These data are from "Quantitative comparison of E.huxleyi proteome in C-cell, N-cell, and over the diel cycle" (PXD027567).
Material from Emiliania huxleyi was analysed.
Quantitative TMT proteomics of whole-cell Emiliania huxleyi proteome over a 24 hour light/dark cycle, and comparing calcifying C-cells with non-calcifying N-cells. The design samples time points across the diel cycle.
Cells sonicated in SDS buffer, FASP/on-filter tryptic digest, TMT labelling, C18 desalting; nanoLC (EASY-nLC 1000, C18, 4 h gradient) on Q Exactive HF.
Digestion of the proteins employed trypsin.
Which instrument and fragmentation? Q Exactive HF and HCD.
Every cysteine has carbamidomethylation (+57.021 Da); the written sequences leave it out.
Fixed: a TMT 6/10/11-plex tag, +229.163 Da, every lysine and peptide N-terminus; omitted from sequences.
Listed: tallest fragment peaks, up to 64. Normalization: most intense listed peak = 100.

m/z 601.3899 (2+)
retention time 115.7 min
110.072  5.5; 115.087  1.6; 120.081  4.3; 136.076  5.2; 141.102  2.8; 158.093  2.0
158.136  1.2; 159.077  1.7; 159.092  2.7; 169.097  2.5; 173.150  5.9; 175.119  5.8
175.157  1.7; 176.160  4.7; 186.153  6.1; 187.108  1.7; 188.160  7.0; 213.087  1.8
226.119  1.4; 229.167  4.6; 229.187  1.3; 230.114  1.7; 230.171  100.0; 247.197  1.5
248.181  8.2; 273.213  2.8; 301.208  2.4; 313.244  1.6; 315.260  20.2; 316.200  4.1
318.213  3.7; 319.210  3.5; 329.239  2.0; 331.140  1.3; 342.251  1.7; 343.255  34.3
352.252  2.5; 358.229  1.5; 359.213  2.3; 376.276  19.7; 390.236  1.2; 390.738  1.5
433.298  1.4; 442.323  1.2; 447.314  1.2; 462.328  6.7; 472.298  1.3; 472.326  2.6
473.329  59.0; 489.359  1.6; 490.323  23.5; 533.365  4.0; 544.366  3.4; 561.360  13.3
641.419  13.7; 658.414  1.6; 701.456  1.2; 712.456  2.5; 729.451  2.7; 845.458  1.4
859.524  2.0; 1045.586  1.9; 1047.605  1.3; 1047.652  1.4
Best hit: LFAPAPK - 99%
Modifications: only the fixed ones | Chemical formula: C53[13C]8H98N10[15N]2O12 | Mass error: +1.3 ppm | Matched intensity: 72% | Bond coverage: 6 of 6 | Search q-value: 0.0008 | Precursor neutral mass: 1200.765 Da | Order not shown by the fragments: none
Peak annotations: Imm-F (120.081); internal AP-CO (141.102); internal AP (169.097); intact tag (230.171); a1 (315.260); b1 (343.255); y1 (376.276); a2 (462.328); y2 (473.329); b2 (490.323); a3 (533.365); y3 (544.366); b3 (561.360); y4 (641.419); b4 (658.414); a5 (701.456); y5 (712.456); b5 (729.451); y6 (859.524)